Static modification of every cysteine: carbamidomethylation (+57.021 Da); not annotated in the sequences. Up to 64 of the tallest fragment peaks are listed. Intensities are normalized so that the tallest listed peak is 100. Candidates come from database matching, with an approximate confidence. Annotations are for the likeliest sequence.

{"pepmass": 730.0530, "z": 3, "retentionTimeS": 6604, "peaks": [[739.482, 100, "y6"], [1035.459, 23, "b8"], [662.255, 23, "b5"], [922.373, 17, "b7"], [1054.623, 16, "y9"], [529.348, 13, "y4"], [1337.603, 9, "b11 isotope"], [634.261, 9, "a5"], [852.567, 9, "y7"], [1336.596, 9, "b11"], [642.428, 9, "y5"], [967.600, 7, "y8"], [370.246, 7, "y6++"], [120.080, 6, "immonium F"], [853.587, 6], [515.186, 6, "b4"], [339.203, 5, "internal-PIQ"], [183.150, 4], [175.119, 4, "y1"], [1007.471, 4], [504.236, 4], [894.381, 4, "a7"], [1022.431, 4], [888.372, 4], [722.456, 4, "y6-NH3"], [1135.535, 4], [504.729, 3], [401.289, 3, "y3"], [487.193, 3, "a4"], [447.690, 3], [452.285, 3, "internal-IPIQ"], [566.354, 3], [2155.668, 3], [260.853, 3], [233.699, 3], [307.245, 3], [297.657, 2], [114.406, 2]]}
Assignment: FDDHFPYLVSDIPIQLLR - almost certain, 99%
PTMs: none; Chemical formula: C104H154N24O28; Calculated monoisotopic mass: 2187.1364 Da; Precursor error: +0.3 ppm; Species: Rattus norvegicus; Precursor neutral mass: 2187.137 Da

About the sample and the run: organism=Rattus norvegicus. Digestion was done with trypsin. These are HCD spectra acquired on Orbitrap Exploris 480.